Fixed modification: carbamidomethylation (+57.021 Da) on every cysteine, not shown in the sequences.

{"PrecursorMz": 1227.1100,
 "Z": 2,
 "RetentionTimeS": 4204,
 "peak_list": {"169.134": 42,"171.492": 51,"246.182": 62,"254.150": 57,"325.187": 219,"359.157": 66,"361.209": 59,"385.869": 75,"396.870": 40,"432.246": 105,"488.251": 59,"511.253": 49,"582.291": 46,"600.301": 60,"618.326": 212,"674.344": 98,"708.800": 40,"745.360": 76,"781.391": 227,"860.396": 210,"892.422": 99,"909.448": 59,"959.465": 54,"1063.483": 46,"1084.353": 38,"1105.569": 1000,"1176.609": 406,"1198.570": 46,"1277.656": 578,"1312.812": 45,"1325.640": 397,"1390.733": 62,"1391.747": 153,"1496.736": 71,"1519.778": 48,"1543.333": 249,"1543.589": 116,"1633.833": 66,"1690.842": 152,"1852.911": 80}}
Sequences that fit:
1) GITAADAYGNQ[Deamidated]ITAPVQYWADVK (fair, 65%)
2) GITAADAYGN[Deamidated]QITAPVQYWADVK (speculative, 30%)
The doubt is over which residue is modified.
Measured neutral mass: 2452.205 Da
Fragment ions (top candidate):
246.182: y2
254.150: b3-18
325.187: b4-18
359.157: TAAD internal
361.209: y3
432.246: y4
488.251: PVQY internal
511.253: b6-18
582.291: b7-18
600.301: b7
618.326: y5
745.360: b8-18
781.391: y6
892.422: y7-17
909.448: y7
1063.483: b11
1105.569: y9
1176.609: y10
1277.656: y11
1390.733: y12
1519.778: y13
1633.833: y14
1690.842: y15

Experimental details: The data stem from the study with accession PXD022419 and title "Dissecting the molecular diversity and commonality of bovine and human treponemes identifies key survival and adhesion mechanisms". Sample conditions: organism: Treponema phagedenis; material: cell pellet. Proteins were cut into peptides with trypsin. These spectra were measured on Q Exactive.